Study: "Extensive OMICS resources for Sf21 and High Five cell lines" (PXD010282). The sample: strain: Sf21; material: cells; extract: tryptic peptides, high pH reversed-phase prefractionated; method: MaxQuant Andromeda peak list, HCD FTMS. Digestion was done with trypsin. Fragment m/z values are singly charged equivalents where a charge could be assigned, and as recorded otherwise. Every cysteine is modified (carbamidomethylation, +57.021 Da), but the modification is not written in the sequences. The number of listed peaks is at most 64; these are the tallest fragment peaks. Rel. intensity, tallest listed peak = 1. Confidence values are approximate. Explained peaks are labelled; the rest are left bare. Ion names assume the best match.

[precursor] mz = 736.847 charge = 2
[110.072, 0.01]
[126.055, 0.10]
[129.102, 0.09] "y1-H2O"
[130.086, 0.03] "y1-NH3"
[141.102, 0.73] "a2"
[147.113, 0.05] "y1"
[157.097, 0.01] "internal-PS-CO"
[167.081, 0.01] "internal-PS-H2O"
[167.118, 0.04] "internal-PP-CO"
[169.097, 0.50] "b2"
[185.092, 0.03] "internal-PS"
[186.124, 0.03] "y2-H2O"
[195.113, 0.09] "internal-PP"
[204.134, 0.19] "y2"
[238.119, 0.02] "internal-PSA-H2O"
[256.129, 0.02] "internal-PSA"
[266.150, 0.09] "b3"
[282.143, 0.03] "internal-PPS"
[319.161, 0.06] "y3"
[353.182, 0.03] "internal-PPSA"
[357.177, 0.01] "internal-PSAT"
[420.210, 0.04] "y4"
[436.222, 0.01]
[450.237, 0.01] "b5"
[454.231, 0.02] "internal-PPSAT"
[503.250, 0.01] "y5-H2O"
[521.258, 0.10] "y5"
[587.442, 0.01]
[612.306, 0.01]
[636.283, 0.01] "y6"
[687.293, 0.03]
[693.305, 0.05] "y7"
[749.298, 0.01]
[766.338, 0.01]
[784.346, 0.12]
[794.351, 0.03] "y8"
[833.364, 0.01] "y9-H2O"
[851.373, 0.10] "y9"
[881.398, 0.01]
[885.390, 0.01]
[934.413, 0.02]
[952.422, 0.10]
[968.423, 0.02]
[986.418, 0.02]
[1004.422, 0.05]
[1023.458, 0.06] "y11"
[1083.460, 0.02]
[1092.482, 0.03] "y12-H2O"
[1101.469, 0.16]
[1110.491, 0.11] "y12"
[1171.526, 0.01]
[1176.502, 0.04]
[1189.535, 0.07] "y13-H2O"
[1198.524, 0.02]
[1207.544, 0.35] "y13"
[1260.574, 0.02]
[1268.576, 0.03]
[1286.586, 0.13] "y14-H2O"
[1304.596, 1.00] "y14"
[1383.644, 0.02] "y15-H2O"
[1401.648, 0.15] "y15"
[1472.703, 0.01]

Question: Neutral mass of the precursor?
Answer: 1471.679 Da, the result of (m/z minus 1.00728) times 2.

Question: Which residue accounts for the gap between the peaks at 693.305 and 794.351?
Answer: For a gap of 101.046, the match is threonine (T), with residue mass 101.048.

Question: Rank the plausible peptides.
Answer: APPPSATGTGDTTDGK
Est. probability: 99%

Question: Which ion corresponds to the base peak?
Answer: Ion: y14. m/z: 1304.596. Corresponds to the last 14 residues (PPSATGTGDTTDGK), charge 1+.

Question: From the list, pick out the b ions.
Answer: b2, b3 and b5.

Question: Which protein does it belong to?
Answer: Uncharacterized protein LOC118274238 isoform X1 (LOC118274238, A0A9R0DBV8, Spodoptera frugiperda), residues 221 to 236.